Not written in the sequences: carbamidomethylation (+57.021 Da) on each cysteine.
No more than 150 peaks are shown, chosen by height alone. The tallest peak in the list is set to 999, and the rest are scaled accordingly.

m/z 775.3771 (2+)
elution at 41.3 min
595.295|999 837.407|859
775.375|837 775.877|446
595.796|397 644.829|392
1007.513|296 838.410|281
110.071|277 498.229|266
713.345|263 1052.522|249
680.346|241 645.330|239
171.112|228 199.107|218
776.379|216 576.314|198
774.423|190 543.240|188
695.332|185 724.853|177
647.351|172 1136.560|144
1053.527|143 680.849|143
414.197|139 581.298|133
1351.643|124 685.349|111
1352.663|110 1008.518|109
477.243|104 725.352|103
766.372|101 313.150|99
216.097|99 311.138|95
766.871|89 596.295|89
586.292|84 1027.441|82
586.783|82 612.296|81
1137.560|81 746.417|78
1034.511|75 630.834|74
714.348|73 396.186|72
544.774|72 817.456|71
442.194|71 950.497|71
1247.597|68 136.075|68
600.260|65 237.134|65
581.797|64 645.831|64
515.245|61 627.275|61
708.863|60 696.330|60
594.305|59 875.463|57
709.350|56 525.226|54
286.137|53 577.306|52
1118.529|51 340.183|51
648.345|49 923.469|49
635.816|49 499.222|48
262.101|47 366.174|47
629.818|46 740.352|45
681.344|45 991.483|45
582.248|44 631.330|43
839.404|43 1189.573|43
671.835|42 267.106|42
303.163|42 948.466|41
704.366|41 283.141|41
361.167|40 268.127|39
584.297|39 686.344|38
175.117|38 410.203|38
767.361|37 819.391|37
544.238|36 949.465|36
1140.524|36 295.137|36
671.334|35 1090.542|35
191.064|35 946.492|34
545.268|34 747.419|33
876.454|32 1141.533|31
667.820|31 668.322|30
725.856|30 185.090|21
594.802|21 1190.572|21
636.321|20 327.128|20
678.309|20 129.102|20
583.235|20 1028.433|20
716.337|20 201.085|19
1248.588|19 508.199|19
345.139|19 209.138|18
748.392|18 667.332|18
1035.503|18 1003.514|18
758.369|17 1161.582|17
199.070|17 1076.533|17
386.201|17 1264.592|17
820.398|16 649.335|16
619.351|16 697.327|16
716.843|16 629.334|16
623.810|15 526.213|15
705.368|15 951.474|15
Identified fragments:
595.295	b11++
837.407	y8+
775.375	precursor++
775.877	precursor++ 13C
595.796	b11++ 13C
644.829	b12++
1007.513	y10+
838.410	y8+ 13C
110.071	imm. H
498.229	y5+
713.345	b7+
1052.522	b10+
680.346	b13++
645.330	b12++ 13C
171.112	a2+
199.107	b2+
776.379	precursor++ 13C2
576.314	PLEHV internal
543.240	b5+
695.332	b7-H2O+
724.853	y14++
647.351	PLEHVA internal
1136.560	y11+
1053.527	b10+ 13C
680.849	b13++ 13C
414.197	b4+
1351.643	y13+
685.349	a7+
1008.518	y10+ 13C
477.243	PLEH internal
725.352	y14++ 13C
766.372	precursor-H2O++
313.150	PSQ internal
216.097	SQ internal
766.871	precursor-H2O++ 13C
596.295	b11++ 13C2
586.292	b11-H2O++
586.783	b11-NH3++
612.296	PSQEGL internal
1137.560	y11+ 13C
1034.511	b10-H2O+
714.348	b7+ 13C
396.186	b4-H2O+
442.194	PSQE internal
950.497	y9+
1247.597	y12-NH3+
600.260	b6+
237.134	HV internal
645.831	b12++ 13C2
515.245	a5+
627.275	y6+
708.863	b14++
696.330	b7-H2O+ 13C
525.226	b5-H2O+
286.137	b3+
340.183	PLE internal
923.469	b9+
635.816	b12-H2O++
262.101	y3+
366.174	EHV internal
740.352	y7+
582.248	b6-H2O+
1189.573	b11+
671.835	b13-NH3++
267.106	EH internal
361.167	y4+
268.127	b3-H2O+
410.203	y8-H2O++
819.391	y8-H2O+
544.238	b5+ 13C
295.137	PSQ-H2O internal
671.334	b13-H2O++
191.064	y2+
667.820	y13-NH3++
668.322	y13-NH3++ 13C
725.856	y14++ 13C2
185.090	PS internal
1190.572	b11+ 13C
636.321	b12-H2O++ 13C
327.128	SQE-H2O internal
583.235	b6-NH3+
716.337	y14-NH3++
345.139	SQE internal
209.138	HV-CO internal
1161.582	a11+
386.201	a4+
820.398	y8-H2O+ 13C
697.327	b7-H2O+ 13C2
716.843	y14-NH3++ 13C
623.810	y12-H2O++
526.213	b5-NH3+
Best candidate: TPSQEGLPLEHVAGD
Certainty: confident, 99%
Other contenders: none
Elemental formula: C66H104N18O25; Theoretical neutral mass: 1548.7420 Da; Mass error: -1.5 ppm; Organism: Homo sapiens; Measured neutral mass: 1548.740 Da

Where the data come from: organism=Homo sapiens. The fragments were produced by HCD.